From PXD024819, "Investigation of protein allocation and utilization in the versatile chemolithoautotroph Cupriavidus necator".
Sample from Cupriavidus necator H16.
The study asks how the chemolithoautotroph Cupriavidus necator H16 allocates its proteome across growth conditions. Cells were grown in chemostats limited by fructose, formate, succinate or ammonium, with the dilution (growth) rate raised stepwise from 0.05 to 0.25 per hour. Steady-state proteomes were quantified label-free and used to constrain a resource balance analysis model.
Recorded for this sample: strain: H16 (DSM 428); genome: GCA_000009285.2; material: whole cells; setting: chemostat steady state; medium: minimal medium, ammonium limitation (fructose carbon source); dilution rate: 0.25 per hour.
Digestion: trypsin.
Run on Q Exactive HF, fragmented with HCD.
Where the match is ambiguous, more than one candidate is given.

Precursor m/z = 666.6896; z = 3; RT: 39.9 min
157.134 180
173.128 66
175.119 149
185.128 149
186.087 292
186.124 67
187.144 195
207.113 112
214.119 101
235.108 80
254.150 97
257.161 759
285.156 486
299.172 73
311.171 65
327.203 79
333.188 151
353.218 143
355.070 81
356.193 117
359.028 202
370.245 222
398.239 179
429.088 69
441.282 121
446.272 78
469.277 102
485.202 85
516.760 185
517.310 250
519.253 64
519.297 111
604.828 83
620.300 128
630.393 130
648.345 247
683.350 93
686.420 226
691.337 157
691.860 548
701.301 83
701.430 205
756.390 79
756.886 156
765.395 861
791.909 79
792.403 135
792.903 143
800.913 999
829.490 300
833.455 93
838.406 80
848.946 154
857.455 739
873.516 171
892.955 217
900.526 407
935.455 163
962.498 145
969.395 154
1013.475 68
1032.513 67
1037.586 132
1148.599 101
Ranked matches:
1. AGGVLAFSSGNHAQAIALSAR | 99%
Mods: none
Molecular formula: C86H140N28O27
Calculated mass: 1997.0443 Da
Mass error: +1.3 ppm
Intensity explained: 73%
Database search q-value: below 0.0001
From protein: Threo-3-hydroxy-L-aspartate ammonia-lyase (tdcB, Q0K3S3)
Residues: 72-92
Neutral mass: 1997.047 Da
Stretches of unproven order: A1-G3, G10-N11, S19-A20
Annotation:
ion	m/z
internal LA-CO	157.13
y1	175.12
internal LA	185.13
b3	186.09
internal FS-CO	207.11
internal GGV	214.12
internal FS	235.11
a4	257.16
b4	285.16
internal GGVL	327.20
y3	333.19
a5	370.25
b5	398.24
a6	441.28
y4	446.27
b6	469.28
y5	517.31
y10++	519.30
y12++	604.83
y6	630.39
y13++	648.35
y14-NH3++	683.35
y14++	691.86
y7	701.43
y15-H2O++	756.39
y15-NH3++	756.89
y15++	765.40
y16-H2O++	791.91
y16-NH3++	792.40
y16-NH3++ 13C	792.90
y16++	800.91
y8	829.49
y17-NH3++	848.95
y17++	857.46
y9	900.53
y10	1037.59
Probable second peptide in the scan: FM[Oxidation]LHYNM[Oxidation]PPFATGETGR (3+), giving y5 519.25, y6 620.30, y7 691.34, y8 838.41, y9 935.46, b7 969.40, y10 1032.51